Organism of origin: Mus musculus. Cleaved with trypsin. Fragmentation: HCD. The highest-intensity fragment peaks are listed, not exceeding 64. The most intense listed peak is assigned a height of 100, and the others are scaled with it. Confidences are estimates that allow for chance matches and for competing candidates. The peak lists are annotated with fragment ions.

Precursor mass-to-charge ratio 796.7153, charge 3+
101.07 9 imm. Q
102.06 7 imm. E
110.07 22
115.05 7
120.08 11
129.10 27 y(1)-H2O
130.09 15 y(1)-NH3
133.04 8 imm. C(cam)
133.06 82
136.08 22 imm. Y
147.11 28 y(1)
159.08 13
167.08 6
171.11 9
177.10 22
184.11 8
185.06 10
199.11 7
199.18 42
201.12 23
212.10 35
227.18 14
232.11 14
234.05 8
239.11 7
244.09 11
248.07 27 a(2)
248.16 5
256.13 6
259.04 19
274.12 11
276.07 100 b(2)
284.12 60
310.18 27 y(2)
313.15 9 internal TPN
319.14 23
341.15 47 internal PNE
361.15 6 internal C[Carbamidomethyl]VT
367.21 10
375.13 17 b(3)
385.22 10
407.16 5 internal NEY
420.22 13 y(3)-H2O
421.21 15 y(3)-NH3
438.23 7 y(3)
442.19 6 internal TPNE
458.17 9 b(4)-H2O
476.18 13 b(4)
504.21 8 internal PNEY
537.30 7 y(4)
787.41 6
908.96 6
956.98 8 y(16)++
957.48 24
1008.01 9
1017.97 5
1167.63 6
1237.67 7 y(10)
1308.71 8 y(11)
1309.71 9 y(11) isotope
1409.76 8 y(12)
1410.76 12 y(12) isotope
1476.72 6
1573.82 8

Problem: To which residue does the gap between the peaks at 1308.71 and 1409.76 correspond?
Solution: The spacing of 101.05 matches threonine (T), whose residue mass is 101.05.

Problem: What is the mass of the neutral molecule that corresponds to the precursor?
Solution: Subtract 1.00728 from the m/z and multiply the result by 3: 2387.124 Da.

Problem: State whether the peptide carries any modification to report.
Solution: Yes, the peptide carries carbamidomethylation on C2 and carbamidomethylation on C12.

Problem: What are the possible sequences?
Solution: DC[Carbamidomethyl]VTPNEYTAAC[Carbamidomethyl]SRLLVQYK (99%)

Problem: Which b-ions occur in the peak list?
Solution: b2, b3 and b4.

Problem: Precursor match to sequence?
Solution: The theoretical m/z is 796.7156, which gives an error of -0.4 ppm.